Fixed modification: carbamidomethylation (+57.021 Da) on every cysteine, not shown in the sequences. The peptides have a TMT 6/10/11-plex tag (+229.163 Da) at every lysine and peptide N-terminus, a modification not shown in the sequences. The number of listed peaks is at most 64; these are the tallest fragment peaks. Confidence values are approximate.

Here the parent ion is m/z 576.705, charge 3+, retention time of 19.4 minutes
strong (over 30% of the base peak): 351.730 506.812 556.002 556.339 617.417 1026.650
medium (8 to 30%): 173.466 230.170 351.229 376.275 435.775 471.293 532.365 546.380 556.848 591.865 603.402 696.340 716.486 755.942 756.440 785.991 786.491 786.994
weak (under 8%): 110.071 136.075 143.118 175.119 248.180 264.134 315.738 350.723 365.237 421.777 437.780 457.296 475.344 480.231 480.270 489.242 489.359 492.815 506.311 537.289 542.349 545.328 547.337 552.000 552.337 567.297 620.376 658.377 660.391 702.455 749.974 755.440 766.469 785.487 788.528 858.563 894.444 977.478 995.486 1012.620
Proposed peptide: KDPAAAVAGLK - confident, 99%
Elemental formula: C70[13C]12H141N16[15N]3O20 | Calculated monoisotopic mass: 1727.0914 Da | Intensity explained: 47% | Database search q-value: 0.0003 | Source protein: Aminopeptidase (CTHT_0020550, G0S3C8) | Position in protein: 714-724 | Organism: Chaetomium thermophilum
What each peak is: 351.730: b2 2+; 506.812: b6 2+; 617.417: y4; 1026.650: y9; 376.275: y1; 546.380: y3; 471.293: b5 2+; 230.170: tag ion; 716.486: y5; 591.865: b8 2+; 435.775: b4 2+; 620.376: b9 2+; 702.455: b2; 489.359: y2; 858.563: y7; 1012.620: b6; 547.337: b7-H2O 2+

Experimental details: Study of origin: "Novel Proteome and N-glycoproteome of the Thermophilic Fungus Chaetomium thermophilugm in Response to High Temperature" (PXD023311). The biological source of the sample is Thermochaetoides thermophila. Sample conditions: strain: CGMCC 3.17990; material: mycelium; medium: CCM medium; time: 3 days growth; temperature: 30, 50 and 55 °C mixed in one TMT set; fraction: 18. Protein cleavage by trypsin. Run on Q Exactive Plus, fragmented with HCD.